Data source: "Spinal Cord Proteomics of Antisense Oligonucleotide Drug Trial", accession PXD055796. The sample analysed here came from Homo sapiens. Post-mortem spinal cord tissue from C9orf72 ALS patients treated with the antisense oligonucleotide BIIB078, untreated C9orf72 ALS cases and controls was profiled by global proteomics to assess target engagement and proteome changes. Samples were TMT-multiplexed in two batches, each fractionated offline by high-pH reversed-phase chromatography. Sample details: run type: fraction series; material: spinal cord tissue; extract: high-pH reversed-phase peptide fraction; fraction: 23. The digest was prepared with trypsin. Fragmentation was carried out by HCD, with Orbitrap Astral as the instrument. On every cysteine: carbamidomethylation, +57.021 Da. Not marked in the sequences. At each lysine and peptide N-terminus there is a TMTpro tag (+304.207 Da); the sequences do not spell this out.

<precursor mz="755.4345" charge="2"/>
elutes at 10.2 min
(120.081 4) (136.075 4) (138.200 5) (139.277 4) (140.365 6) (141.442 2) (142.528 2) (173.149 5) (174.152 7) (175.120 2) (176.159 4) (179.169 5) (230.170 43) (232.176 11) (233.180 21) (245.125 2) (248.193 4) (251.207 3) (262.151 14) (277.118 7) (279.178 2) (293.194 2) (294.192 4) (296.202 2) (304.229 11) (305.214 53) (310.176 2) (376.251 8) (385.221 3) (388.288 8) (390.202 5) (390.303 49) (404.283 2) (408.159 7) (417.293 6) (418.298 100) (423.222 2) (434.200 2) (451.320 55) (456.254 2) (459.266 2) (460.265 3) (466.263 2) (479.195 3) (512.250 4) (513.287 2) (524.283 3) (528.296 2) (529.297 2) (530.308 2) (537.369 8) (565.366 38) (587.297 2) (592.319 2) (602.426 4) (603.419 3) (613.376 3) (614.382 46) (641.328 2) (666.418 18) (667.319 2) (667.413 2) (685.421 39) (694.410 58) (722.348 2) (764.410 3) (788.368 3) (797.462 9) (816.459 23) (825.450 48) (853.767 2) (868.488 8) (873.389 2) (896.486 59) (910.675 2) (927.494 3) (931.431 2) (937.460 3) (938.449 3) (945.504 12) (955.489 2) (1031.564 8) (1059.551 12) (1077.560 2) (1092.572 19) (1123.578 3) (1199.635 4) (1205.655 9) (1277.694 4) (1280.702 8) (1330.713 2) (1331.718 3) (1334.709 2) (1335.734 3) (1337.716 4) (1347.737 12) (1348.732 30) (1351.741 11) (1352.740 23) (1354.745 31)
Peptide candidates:
1. LFEMAYK, 99%
Modified residues: only the fixed ones
Intensity explained: 61%
Cleavages seen: 6 of 6
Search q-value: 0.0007
Protein's organism: Homo sapiens
Observed mass: 1508.854 Da
Residues whose order the peaks leave open: none
Ions assigned:
451.320  y1
614.382  y2
685.421  y3
816.459  y4
945.504  y5
1092.572  y6
418.298  b1
565.366  b2
694.410  b3
825.450  b4
896.486  b5
1059.551  b6
667.413  y3-H2O
927.494  y5-H2O
390.303  a1
537.369  a2
666.418  a3
868.488  a5
277.118  internal FE
408.159  internal FEM
479.195  internal FEMA
120.081  immonium F
136.075  immonium Y
305.214  whole tag